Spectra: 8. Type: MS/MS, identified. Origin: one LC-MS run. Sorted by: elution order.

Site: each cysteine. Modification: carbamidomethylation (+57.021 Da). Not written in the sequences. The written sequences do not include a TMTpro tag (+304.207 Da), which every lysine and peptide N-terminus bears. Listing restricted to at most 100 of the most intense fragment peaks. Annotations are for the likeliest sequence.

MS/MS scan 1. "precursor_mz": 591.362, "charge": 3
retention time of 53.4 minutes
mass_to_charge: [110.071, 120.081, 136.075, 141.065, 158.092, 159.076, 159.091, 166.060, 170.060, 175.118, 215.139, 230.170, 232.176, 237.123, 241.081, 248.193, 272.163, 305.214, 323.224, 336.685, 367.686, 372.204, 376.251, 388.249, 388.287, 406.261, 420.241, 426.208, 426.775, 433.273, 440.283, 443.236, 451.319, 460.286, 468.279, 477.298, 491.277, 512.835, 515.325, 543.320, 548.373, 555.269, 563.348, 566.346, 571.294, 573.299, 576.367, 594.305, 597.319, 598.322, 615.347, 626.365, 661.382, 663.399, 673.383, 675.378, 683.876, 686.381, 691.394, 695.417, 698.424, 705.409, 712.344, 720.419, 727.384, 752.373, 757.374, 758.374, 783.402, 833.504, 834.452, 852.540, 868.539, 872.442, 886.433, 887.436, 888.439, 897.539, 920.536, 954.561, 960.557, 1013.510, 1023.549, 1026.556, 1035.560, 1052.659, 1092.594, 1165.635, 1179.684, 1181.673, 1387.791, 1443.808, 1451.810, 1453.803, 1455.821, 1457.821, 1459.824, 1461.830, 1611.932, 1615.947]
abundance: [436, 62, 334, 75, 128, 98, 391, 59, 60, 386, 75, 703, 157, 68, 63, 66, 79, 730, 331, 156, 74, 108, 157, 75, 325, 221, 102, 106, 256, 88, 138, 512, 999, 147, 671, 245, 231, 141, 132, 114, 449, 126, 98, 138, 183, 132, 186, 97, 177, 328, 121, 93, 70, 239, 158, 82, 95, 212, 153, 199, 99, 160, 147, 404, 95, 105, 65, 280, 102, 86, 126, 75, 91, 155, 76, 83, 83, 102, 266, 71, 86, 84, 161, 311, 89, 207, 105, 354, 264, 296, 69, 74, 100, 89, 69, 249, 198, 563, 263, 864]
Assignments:
  451.319 y1
  566.346 y2
  663.399 y3
  720.419 y4
  833.504 y5
  920.536 y6
  1035.560 y7
  852.540 b2
  426.775 b2++
  1052.659 b4
  661.382 b7++
  305.214 cleaved tag
Suggested sequence: KDSLGPDK
Certainty: probable
Could also be: none
Monoisotopic mass: 1771.0661 Da | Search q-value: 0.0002 | Protein's organism: Mus musculus | Residues the ladder does not order: none

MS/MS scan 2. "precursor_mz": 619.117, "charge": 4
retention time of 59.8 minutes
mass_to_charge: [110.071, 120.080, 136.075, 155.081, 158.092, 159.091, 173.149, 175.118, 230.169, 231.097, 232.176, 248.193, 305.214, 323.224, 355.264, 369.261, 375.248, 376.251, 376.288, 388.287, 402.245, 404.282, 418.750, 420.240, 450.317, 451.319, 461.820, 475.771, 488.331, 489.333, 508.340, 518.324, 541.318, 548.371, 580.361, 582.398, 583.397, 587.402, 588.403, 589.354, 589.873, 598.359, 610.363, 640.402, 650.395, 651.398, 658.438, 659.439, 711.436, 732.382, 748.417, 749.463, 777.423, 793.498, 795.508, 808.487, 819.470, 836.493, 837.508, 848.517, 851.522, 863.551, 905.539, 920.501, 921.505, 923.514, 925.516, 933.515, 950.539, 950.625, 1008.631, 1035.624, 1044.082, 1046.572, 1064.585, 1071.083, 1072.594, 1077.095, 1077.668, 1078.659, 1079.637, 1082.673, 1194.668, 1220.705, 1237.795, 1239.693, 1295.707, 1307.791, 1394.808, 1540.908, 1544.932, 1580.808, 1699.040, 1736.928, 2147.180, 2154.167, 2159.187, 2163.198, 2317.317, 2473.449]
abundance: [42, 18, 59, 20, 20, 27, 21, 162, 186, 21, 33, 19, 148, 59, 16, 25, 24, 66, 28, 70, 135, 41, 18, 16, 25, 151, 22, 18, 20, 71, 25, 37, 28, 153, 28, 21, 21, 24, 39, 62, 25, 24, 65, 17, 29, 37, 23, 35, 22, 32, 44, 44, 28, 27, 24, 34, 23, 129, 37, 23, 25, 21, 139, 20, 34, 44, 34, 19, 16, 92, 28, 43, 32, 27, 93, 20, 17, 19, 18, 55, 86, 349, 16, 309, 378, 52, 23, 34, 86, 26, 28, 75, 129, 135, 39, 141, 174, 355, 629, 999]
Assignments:
  175.118 y1
  837.508 y4
  1079.637 y6
  1194.668 y7
  1295.707 y8
  748.417 y10++
  1736.928 y13
  369.261 b1++
  589.873 b6++
  640.402 b7++
  1394.808 b8
  158.092 y1-NH3
  925.516 b12-NH3++
  2473.449 precursor
  305.214 cleaved tag
Suggested sequence: KGPSTVTDLEETKR
Certainty: probable
Could also be: none
Monoisotopic mass: 2472.4369 Da | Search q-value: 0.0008 | Protein's organism: Mus musculus | Residues the ladder does not order: G2-S4, T5-V6, L9-E10, E11-K13

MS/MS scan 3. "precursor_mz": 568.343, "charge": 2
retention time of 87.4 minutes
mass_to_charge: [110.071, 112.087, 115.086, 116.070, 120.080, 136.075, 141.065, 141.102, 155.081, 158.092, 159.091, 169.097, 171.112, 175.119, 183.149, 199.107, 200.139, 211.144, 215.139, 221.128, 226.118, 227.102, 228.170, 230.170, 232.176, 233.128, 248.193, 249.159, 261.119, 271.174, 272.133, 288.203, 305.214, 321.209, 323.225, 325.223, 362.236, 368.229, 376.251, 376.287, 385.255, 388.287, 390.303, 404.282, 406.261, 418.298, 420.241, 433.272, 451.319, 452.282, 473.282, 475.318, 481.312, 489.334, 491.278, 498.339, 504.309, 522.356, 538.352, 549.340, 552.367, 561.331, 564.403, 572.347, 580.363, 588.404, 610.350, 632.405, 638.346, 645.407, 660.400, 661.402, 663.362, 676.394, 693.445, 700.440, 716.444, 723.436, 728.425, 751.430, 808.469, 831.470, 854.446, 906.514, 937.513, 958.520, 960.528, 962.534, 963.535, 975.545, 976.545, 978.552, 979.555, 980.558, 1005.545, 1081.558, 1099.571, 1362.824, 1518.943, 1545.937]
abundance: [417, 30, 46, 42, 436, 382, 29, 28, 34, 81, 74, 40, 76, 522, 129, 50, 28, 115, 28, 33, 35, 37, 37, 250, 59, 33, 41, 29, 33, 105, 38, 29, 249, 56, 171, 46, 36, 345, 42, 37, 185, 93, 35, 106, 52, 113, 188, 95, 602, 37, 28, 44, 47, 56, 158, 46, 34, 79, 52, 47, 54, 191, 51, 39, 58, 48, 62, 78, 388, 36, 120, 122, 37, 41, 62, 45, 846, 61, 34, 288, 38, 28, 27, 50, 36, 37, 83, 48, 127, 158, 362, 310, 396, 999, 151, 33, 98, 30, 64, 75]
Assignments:
  175.119 y1
  288.203 y2
  385.255 y3
  498.339 y4
  645.407 y5
  716.444 y6
  420.241 b1
  491.278 b2
  638.346 b3
  751.430 b4
  158.092 y1-NH3
  271.174 y2-NH3
  368.229 y3-NH3
  481.312 y4-NH3
  610.350 a3
  723.436 a4
  112.087 Imm-R-NH3
  120.080 Imm-F
  305.214 cleaved tag
Suggested sequence: DAFLPLR
Certainty: confident
Could also be: none
Monoisotopic mass: 1134.6722 Da | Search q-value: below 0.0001 | Protein's organism: Mus musculus | Residues the ladder does not order: none

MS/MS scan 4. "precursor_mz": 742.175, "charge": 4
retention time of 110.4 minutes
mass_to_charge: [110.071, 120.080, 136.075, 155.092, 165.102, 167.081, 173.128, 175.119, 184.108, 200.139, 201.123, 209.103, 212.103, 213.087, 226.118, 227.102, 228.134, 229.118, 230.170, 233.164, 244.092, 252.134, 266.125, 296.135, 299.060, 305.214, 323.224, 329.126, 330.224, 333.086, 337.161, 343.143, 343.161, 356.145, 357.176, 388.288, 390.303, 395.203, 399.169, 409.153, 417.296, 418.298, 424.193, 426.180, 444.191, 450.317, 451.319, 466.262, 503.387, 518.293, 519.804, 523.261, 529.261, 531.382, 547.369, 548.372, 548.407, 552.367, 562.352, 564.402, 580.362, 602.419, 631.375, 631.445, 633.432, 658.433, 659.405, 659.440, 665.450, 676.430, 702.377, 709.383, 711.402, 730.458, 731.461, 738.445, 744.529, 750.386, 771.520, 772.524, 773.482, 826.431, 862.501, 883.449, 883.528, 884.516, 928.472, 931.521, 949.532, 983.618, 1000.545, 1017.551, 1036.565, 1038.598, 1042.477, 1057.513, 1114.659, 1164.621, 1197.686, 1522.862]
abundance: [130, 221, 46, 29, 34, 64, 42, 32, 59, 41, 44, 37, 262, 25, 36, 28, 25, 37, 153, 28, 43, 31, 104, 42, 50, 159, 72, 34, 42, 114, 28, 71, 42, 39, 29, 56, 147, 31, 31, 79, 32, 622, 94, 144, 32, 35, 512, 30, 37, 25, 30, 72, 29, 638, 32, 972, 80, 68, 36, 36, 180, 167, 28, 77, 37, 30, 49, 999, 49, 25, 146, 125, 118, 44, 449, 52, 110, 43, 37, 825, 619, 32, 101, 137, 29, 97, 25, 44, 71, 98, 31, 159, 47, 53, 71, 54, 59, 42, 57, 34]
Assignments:
  451.319 y1
  548.372 y2
  676.430 y3
  773.482 y4
  1038.598 y6
  519.804 y6++
  1522.862 y11
  418.298 b1
  531.382 b2
  659.440 b3
  772.524 b4
  983.618 b6
  1114.659 b7
  659.405 y3-NH3
  884.516 y5-NH3
  1197.686 b8-H2O
  390.303 a1
  503.387 a2
  631.445 a3
  744.529 a4
  173.128 TV-CO internal
  184.108 PN-CO internal
  200.139 NI-CO internal
  201.123 TV internal
  209.103 AH internal
  212.103 PN internal
  226.118 QP internal
  228.134 NI internal
  229.118 VE internal
  244.092 EN internal
  266.125 HQ internal
  296.135 SAH internal
  337.161 AHQ internal
  343.143 PNM internal
  343.161 VEN internal
  357.176 ENI internal
  395.203 VSAH internal
  424.193 SAHQ internal
  444.191 PNMT internal
  110.071 Imm-H
  305.214 cleaved tag
Suggested sequence: LLQLPNMTVENIVSAHQPQPK
Certainty: confident
Could also be: none
Monoisotopic mass: 2964.6716 Da | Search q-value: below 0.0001 | Protein's organism: Mus musculus | Residues the ladder does not order: P5-N6, T8-E10, N11-A15, H16-Q17
Further peaks fit a co-eluting peptide: LLAEMSSFCGDMEK (3+, m/z 742.71): y2 580.362, b3 602.419, y3 711.402, b4 731.461, y4 826.431, b5 862.501, y5 883.449, b6 949.532, b7 1036.565

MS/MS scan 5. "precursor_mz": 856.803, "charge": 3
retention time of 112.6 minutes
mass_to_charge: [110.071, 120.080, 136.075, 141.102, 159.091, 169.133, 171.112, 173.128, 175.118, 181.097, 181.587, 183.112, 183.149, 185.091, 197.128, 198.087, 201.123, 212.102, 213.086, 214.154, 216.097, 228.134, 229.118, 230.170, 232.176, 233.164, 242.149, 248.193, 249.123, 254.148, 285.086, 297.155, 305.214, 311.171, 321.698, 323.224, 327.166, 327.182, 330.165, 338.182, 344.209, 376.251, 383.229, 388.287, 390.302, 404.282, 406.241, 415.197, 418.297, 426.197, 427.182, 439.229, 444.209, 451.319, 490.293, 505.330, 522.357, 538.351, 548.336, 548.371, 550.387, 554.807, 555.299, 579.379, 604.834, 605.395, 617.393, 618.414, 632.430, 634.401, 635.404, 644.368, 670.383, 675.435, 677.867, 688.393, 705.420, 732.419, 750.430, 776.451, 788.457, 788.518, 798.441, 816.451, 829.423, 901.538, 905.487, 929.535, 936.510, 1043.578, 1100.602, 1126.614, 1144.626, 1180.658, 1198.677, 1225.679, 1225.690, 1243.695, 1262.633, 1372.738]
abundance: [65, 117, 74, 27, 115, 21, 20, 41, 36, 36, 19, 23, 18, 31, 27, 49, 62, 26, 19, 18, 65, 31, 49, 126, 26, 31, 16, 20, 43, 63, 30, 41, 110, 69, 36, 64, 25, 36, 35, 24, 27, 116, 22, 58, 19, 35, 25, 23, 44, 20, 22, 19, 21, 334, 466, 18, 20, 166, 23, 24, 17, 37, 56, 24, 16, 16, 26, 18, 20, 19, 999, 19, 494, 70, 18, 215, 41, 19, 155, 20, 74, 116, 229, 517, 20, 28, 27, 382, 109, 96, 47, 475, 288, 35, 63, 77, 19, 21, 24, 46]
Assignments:
  451.319 y1
  538.351 y2
  635.404 y3
  750.430 y4
  936.510 y5
  376.251 b1
  490.293 b2
  688.393 b4
  816.451 b5
  929.535 b6
  1043.578 b7
  1144.626 b8
  1243.695 b9
  1372.738 b10
  617.393 y3-H2O
  732.419 y4-H2O
  670.383 b4-H2O
  798.441 b5-H2O
  1126.614 b8-H2O
  1225.690 b9-H2O
  788.457 a5
  901.538 a6
  173.128 TV-CO internal
  183.112 TV-H2O internal
  185.091 PS internal
  198.087 NT-H2O internal
  201.123 TV internal
  212.102 NP internal
  213.086 DP internal
  214.154 QL-CO internal
  216.097 NT internal
  228.134 LN internal
  229.118 VE internal
  242.149 QL internal
  327.166 PTQ internal
  330.165 TVE internal
  415.197 LWD internal
  444.209 NTVE internal
  120.080 Imm-F
  159.091 Imm-W
  305.214 cleaved tag
Suggested sequence: ANPTQLNTVEFLWDPSK
Certainty: confident
Could also be: none
Monoisotopic mass: 2567.3881 Da | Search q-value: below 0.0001 | Protein's organism: Mus musculus | Residues the ladder does not order: P3-T4, F11-L12

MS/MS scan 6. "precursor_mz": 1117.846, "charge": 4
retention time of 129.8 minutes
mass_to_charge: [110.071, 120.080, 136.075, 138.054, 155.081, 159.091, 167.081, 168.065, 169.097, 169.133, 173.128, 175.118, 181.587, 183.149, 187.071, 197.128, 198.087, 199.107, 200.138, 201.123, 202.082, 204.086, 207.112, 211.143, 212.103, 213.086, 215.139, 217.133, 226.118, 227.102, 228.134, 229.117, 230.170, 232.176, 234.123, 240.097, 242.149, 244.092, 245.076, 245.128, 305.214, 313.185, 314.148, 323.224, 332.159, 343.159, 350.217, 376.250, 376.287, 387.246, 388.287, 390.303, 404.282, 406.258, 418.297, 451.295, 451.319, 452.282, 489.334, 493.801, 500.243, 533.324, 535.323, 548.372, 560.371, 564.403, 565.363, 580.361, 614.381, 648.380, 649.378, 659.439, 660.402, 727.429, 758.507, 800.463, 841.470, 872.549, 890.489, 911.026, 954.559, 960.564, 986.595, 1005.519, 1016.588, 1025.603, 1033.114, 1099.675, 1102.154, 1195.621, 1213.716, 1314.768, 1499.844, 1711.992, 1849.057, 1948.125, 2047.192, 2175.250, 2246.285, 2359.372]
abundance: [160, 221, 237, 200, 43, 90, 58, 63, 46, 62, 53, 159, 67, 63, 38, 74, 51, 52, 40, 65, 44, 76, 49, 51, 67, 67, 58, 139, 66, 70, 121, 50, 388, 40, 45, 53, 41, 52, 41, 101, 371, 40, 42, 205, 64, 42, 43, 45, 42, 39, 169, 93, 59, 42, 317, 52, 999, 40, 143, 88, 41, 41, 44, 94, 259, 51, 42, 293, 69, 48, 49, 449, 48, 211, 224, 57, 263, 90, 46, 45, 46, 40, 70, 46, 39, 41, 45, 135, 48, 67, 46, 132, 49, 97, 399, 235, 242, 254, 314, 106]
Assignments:
  451.319 y1
  580.361 y2
  727.429 y3
  841.470 y4
  954.559 y5
  418.297 b1
  489.334 b2
  560.371 b3
  659.439 b4
  758.507 b5
  872.549 b6
  986.595 b7
  1099.675 b8
  1213.716 b9
  1314.768 b10
  1499.844 b12
  1711.992 b14
  1849.057 b15
  1948.125 b16
  2047.192 b17
  2175.250 b18
  2246.285 b19
  2359.372 b20
  1195.621 y7-NH3
  390.303 a1
  200.138 NL-CO internal
  202.082 SN internal
  217.133 PF-CO internal
  228.134 NL internal
  242.149 AAV internal
  245.076 DE internal
  245.128 PF internal
  313.185 VVN internal
  314.148 PFS-H2O internal
  332.159 PFS internal
  350.217 VLH internal
  110.071 Imm-H
  120.080 Imm-F
  136.075 Imm-Y
  305.214 cleaved tag
Suggested sequence: LAAVVNNLNTGQVLHVVQALYPFSSSNDEELNFEK
Certainty: confident
Could also be: none
Monoisotopic mass: 4467.3571 Da | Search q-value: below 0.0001 | Protein's organism: Mus musculus | Residues the ladder does not order: G11-Q12, V13-L14, Y21-E30

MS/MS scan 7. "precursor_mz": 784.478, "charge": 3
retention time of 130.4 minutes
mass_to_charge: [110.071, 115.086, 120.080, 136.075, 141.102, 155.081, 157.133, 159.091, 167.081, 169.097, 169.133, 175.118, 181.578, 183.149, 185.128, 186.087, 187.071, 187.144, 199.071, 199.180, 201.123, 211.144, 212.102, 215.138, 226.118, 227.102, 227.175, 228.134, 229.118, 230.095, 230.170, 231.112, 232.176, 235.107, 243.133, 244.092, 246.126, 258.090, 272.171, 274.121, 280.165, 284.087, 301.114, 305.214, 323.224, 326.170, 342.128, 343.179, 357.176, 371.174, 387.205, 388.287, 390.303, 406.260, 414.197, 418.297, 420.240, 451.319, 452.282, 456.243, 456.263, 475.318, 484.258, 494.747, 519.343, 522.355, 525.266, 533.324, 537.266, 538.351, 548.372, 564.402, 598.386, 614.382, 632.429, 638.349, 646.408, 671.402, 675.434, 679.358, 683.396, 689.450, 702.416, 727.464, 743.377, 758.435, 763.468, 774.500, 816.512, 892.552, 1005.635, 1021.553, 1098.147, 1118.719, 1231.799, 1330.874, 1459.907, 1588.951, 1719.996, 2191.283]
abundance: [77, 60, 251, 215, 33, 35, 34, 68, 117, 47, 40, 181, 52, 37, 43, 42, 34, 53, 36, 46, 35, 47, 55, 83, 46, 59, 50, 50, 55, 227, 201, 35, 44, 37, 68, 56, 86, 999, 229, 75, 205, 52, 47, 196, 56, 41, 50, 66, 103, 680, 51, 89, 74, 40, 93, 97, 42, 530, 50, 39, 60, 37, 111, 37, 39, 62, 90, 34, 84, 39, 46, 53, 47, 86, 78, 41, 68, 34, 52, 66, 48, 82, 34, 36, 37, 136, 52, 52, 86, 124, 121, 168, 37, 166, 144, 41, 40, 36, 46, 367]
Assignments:
  175.118 y1
  892.552 y5
  1005.635 y6
  1118.719 y7
  1231.799 y8
  1330.874 y9
  1459.907 y10
  1588.951 y11
  1719.996 y12
  418.297 b1
  519.343 b2
  632.429 b3
  763.468 b4
  1021.553 b6
  390.303 a1
  305.214 cleaved tag
Suggested sequence: LTLMEEVLLLGLKDR
Certainty: probable
Could also be: none
Monoisotopic mass: 2350.4155 Da | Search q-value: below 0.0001 | Protein's organism: Mus musculus | Residues the ladder does not order: G11-D14

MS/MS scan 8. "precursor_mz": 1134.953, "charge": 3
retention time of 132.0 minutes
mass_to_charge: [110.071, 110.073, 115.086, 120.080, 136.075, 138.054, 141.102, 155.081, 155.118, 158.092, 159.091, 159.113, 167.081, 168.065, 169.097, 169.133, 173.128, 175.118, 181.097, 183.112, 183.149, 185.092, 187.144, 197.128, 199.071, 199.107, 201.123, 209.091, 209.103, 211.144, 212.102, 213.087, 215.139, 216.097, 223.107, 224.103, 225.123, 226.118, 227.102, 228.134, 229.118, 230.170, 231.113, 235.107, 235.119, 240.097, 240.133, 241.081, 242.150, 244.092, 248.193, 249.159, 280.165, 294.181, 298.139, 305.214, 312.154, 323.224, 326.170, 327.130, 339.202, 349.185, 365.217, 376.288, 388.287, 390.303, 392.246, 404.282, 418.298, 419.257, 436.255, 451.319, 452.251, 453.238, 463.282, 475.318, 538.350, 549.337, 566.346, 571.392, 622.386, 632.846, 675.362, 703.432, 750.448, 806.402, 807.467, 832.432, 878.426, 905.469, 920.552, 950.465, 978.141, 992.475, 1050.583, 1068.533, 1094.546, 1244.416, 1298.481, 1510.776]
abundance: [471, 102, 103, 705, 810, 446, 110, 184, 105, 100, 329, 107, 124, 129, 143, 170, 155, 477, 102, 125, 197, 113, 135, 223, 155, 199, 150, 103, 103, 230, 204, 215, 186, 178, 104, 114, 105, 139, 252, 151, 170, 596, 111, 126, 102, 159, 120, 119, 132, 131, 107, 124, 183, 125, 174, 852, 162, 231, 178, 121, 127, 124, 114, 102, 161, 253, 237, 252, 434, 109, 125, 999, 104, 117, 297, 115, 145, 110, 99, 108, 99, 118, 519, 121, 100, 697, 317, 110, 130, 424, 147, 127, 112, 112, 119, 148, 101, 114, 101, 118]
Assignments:
  451.319 y1
  538.350 y2
  475.318 b2
  622.386 b3
  750.448 b4
  807.467 b5
  920.552 b6
  120.080 Imm-F
  305.214 cleaved tag
Suggested sequence: AVFQGLSQEALSACIQSLLGASESISK
Certainty: probable
Could also be: none
Monoisotopic mass: 3401.8362 Da | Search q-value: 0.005 | Protein's organism: Mus musculus | Residues the ladder does not order: A1-V2, S7-I25

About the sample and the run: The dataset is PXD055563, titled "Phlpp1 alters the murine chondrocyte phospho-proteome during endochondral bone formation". The origin of the sample is Mus musculus. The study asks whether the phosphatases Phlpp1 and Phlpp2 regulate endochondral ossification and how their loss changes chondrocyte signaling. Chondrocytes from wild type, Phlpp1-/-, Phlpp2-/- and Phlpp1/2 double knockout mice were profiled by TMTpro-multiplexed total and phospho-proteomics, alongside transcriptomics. Sample conditions: material: chondrocytes; extract: total protein (unenriched); fraction: 09. Protease for the digest: trypsin. Instrument of acquisition: Orbitrap Fusion Lumos.